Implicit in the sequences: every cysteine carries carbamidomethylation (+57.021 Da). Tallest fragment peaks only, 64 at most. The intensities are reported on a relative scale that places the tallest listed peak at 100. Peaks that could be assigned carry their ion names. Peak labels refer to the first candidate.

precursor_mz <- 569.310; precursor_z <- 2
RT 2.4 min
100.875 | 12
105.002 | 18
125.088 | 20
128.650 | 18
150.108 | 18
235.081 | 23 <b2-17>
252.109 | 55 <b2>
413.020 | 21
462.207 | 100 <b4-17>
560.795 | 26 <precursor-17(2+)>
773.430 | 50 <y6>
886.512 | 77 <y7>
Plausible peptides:
* NHINNELKR (confidence 0.90)
Modified residues: none
Chemical formula: C47H80N18O15
Calculated monoisotopic mass: 1136.6051 Da
Explained intensity: 75%
Bonds covered: 2 of 8
Neutral mass: 1136.605 Da
Stretches of unproven order: N1-H2, N4-R9

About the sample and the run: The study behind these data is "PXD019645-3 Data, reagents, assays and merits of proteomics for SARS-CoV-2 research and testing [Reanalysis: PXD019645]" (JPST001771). Sample conditions: material: cells. Proteins were digested with trypsin. Spectra were acquired on Orbitrap Fusion Lumos.